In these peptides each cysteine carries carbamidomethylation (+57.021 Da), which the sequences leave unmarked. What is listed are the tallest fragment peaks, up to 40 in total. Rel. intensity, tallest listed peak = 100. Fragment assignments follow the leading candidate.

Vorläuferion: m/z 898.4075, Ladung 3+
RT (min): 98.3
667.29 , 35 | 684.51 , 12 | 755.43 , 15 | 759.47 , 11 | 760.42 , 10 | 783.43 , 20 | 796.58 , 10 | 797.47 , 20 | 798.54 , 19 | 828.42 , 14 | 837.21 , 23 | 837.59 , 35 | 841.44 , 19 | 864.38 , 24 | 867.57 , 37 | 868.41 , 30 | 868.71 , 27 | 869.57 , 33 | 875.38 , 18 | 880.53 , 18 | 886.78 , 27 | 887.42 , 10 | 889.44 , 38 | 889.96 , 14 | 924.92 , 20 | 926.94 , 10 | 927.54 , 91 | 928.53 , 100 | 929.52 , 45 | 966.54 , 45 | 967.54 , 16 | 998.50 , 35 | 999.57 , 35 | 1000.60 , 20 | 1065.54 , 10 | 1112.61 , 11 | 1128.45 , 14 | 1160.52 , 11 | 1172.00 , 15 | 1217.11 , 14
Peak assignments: 667.29: y(5), 837.59: y(7), 841.44: b(8) or y(15) 2+, 864.38: b(17) 2+, 880.53: b(9)-H2O, 926.94: y(17) 2+, 966.54: y(8), 967.54: y(8) isotope, 1065.54: y(9)
Leading candidate: FSSYGDALGNNSSAEQVEGIDYLEK
Match probability: 60%
Observed mass: 2692.201 Da

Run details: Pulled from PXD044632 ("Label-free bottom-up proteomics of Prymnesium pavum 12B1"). The sample derives from Prymnesium parvum. Sample conditions: strain: 12B1; material: lyophilized cell pellet; extract: tryptic peptides (urea/SDS lysate). The enzyme used for digestion was trypsin. Acquisition details: instrument Orbitrap Fusion, fragmentation CID. MS2 resolution: low (0.5 m/z tolerance).